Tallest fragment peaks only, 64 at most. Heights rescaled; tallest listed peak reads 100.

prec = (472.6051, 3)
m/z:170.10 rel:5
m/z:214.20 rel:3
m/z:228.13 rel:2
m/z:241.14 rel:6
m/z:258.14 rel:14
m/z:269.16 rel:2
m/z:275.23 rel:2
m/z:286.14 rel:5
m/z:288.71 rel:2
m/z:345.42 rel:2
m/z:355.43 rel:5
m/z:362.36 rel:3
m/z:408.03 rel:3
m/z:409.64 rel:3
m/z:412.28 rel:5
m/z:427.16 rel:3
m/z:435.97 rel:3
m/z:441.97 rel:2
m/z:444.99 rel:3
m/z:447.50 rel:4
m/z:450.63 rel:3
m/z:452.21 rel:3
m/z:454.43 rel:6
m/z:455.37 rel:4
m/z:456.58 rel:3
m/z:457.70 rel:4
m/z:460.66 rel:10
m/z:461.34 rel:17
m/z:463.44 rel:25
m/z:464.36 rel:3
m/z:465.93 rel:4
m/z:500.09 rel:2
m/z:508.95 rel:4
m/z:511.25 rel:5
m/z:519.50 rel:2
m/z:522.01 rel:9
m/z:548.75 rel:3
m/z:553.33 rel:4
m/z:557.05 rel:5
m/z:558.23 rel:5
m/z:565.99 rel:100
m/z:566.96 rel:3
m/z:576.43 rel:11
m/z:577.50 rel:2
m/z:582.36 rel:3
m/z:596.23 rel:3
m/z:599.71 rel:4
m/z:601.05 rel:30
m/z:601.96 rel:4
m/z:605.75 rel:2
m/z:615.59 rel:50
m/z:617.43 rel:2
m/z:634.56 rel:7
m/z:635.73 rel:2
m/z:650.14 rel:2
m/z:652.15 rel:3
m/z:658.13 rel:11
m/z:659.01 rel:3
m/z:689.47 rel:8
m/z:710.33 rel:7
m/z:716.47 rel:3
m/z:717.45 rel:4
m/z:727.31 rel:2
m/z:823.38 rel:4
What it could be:
* WVNQAQLLTSKK (secure, 99%)
Elemental formula: C64H106N18O18
Calculated mass: 1414.7932 Da
Error: +0.2 ppm
Intensity explained: 48%
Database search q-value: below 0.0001
Protein match: Ribosome-binding ATPase YchF (ychF, A0A0H3K6X1)
Position in protein: 190-201
Species: Staphylococcus aureus
Order taken from the database: N3-Q6
Fragment assignments: y2 = 275.23, y3 = 362.36, y4 = 463.44, y5 = 576.43, y6 = 689.47, y10++ = 565.99, y11++ = 615.59, b2 = 286.14, b6 = 727.31, a2 or y2-NH3 = 258.14, y4 M+1 = 464.36, y5 M+1 = 577.50

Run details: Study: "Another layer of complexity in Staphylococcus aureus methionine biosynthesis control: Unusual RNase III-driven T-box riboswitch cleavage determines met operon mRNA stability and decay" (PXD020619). Sample origin: Staphylococcus aureus subsp. aureus str. Newman. Experimental condition: strain: Newman; material: cells; medium: chemically defined medium without methionine; treatment: methionine addition after methionine deprivation; dose: 10 mM methionine; time: 240 min after methionine addition; method: Orbitrap Elite, label-free. Peptides were generated by digestion with trypsin. Fragmentation: CID. Low-resolution MS/MS; allow 0.5 m/z on fragment masses.